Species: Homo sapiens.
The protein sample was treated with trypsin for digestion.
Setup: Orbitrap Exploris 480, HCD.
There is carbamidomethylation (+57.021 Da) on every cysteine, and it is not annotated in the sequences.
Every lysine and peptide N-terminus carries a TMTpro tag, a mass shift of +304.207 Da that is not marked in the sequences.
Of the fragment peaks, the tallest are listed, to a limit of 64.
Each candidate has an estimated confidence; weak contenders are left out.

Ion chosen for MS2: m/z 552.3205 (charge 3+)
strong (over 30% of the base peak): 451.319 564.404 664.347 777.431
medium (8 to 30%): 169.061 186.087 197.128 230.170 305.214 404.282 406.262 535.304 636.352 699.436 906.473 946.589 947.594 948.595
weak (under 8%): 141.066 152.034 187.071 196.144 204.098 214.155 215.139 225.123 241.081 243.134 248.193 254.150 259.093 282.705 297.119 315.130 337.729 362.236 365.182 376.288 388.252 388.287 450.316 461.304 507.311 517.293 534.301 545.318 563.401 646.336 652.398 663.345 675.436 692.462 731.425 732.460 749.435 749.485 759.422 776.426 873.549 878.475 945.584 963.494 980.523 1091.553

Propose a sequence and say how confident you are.
TEELEGQIK
Probability correct: 99%
Other candidates: -

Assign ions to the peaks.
{"y1": 451.319, "y2": 564.404, "y2 2+": 282.705, "y3": 692.462, "y4": 749.485, "b1": 406.262, "b2": 535.304, "b3": 664.347, "b4": 777.431, "b5": 906.473, "b6": 963.494, "b7": 1091.553, "y3-NH3": 675.436, "y4-NH3": 732.460, "b2-H2O": 517.293, "b3-H2O": 646.336, "b4-H2O": 759.422, "a2": 507.311, "a3": 636.352, "a4": 749.435, "a5": 878.475, "int(EG-H2O)": 169.061, "int(GQ)": 186.087, "int(EG)": 187.071, "int(EL-CO)": 215.139, "int(EL-H2O)": 225.123, "int(EE-H2O)": 241.081, "int(EL)": 243.134, "int(EE)": 259.093, "int(EGQ-H2O)": 297.119, "int(EGQ)": 315.130, "intact tag": 305.214}

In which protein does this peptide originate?
Early endosome antigen 1 (EEA1, Q15075), residues 725 to 733.

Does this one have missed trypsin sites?
It has none.

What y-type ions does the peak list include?
y1, y2, y3 and y4.

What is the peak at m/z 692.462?
Peak at m/z 692.462, assigned y3: the last 3 residues (QIK), charge 1+.